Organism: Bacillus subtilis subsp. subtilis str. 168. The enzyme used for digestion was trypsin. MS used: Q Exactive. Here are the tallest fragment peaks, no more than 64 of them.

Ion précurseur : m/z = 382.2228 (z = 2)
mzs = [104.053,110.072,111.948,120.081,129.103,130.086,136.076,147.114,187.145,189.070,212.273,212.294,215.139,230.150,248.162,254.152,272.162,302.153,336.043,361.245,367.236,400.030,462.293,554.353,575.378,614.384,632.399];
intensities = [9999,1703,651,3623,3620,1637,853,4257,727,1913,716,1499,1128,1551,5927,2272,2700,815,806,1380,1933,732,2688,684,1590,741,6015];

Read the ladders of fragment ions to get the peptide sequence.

The precursor ion (m/z 382.2228, charge 2+) has a neutral mass of 762.431 Da.

With water plus a proton (19.018) as the starting point, the y ladder from the C-terminus reads:
y1 147.114: +128.096 = K
y2 248.162: +101.048 = T
y3 361.245: +113.083 = L/I
y4 462.293: +101.048 = T
y5 575.378: +113.085 = L/I
y6 632.399: +57.021 = G
Difference between MH+ and the last y ion: 131.04 = M

b fragments, read from the N-terminus, starting with one proton (1.007):
b2 189.070: +188.063 = possibly G + M, or S + T (order not shown)
b3 302.153: +113.083 = L/I

Match: MGLTLTK, calculated mass 762.431 Da. The masses do not tell L from I, so that choice is not read from the ladders.

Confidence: 99%
Identified fragments:
* 104.05 = imm(M)
* 129.10 = y1-H2O
* 130.09 = y1-NH3
* 147.11 = y1
* 187.15 = int. LT-CO
* 189.07 = b2
* 215.14 = int. LT
* 230.15 = y2-H2O
* 248.16 = y2
* 254.15 = int. GLT-H2O
* 272.16 = int. GLT
* 302.15 = b3
* 361.25 = y3
* 462.29 = y4
* 575.38 = y5
* 614.38 = y6-H2O
* 632.40 = y6